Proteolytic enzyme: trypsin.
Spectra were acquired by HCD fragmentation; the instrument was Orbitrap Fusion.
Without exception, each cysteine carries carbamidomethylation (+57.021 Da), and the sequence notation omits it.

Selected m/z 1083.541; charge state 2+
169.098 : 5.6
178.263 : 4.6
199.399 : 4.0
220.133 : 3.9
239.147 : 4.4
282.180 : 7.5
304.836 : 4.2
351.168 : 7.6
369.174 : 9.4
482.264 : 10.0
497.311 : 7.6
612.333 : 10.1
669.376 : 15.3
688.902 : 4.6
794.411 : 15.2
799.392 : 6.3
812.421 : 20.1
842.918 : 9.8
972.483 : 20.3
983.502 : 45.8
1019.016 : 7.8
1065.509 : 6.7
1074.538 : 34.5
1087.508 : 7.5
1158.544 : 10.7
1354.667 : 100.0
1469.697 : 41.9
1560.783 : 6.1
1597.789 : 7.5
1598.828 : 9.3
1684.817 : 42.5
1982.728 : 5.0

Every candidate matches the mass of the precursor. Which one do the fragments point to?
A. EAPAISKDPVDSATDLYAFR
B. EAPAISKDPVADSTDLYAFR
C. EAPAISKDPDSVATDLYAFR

Answer: B, EAPAISKDPVADSTDLYAFR. The matched b and y ions number 13 for A, 15 for B and 12 for C.

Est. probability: 99%
Fragment assignments:
y(5) 669.376
y(8) 972.483
y(9) 1087.508
y(10) 1158.544
y(12) 1354.667
y(13) 1469.697
y(14) 1597.789
y(14)^2 799.392
y(15) 1684.817
y(15)^2 842.918
y(18)^2 983.502
y(19)^2 1019.016
b(4) 369.174
b(5) 482.264
b(8) 812.421
b(4)-H2O 351.168
b(8)-H2O 794.411
p-H2O^2 1074.538
int AP 169.098
int PAI 282.180
int PAISK 497.311
int PAISKD 612.333